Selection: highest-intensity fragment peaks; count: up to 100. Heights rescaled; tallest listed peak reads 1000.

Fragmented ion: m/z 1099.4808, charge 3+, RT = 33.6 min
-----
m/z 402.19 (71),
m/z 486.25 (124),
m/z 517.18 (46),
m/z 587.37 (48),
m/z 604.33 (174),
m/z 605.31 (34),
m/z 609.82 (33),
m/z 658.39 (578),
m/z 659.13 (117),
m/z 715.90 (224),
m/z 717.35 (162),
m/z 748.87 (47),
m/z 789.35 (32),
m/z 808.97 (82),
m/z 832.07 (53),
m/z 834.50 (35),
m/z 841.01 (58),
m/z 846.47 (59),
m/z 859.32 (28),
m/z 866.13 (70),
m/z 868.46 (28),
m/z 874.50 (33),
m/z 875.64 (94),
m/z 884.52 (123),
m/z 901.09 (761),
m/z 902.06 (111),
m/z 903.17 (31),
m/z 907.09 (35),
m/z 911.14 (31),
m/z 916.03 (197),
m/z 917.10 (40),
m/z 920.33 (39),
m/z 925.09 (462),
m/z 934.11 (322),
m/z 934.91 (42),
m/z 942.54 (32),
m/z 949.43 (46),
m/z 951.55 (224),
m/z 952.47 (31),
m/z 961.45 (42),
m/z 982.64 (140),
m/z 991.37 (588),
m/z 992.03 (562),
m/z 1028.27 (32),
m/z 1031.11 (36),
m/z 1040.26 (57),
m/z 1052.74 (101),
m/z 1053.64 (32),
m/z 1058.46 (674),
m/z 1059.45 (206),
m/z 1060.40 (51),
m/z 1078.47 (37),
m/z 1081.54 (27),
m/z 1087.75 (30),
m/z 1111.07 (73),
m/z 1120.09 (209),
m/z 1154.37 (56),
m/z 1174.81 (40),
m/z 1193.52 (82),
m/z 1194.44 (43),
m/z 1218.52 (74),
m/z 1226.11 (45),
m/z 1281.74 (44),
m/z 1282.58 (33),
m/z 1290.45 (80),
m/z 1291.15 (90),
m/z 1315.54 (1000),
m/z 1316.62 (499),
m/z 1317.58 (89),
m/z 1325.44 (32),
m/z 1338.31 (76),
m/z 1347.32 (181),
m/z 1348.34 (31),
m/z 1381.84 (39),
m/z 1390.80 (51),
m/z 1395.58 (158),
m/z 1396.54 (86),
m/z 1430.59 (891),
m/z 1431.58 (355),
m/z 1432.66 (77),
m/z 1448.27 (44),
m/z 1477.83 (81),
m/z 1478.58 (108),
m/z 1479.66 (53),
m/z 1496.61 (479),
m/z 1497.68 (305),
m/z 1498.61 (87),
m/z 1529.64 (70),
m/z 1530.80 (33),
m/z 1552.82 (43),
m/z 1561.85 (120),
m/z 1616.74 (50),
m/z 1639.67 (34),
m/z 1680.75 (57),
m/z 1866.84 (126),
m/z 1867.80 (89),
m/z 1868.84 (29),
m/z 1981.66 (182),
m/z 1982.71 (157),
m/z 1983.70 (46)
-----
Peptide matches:
1) LTQPHAWDEDSDTPSSVDPC[Carbamidomethyl]PDEISDVQR	very high
Mods: carbamidomethylation on C20
Precursor error: -0.2 ppm
Explained intensity: 77%
Backbone bonds with an ion: 20 of 28
Residues whose order the peaks leave open: L1-Q3, P4-W7, S11-D12, P14-S15, V27-Q28
What each peak is:
- 1315.54: y11
- 1430.59: y12
- 901.09: y16++
- 1058.46: y9
- 991.37: b18++
- 658.39: y11++
- 1316.62: y11 isotope
- 1496.61: b13
- 925.09: b17-H2O++
- 1431.58: y12 isotope
- 934.11: b17++
- 715.90: y12++
- 951.55: y17++
- 1120.09: b20++
- 1059.45: y9 isotope
- 1981.66: b18
- 1347.32: b24++
- 604.33: y5
- 717.35: y6
- 1395.58: b12
- 1982.71: b18 isotope
- 982.64: b18-H2O++
- 1866.84: b17
- 884.52: b16++
- 1561.85: b28++
- 1478.58: b13-H2O
- 1052.74: y19++
- 1867.80: b17 isotope
- 1396.54: b12 isotope
- 808.97: y14++
- 1193.52: b10
- 1477.83: y26++
- 1290.45: b23++
- 1218.52: y10
- 1111.07: b20-H2O++
- 402.19: y3
- 1529.64: y13
- 846.47: y7
- 841.01: b15++
- 1680.75: b15
- 1390.80: b25++
- 1616.74: y14
- 748.87: b13++
- 949.43: b8
- 517.18: y4
- 1226.11: b22++
- 1448.27: b26++
- 1194.44: b10 isotope
- 961.45: y8
- 1078.47: b9
- 834.50: b7
- 605.31: y5 isotope
- 609.82: y10++
- 1530.80: y13 isotope

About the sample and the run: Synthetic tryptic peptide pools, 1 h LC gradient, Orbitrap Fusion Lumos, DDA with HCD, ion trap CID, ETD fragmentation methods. Conditions of this sample: run type: standard; material: synthetic tryptic peptide pool. Fragmentation | CID. Fragment m/z values are accurate only to about 0.5. Sample: chemically synthesised peptides.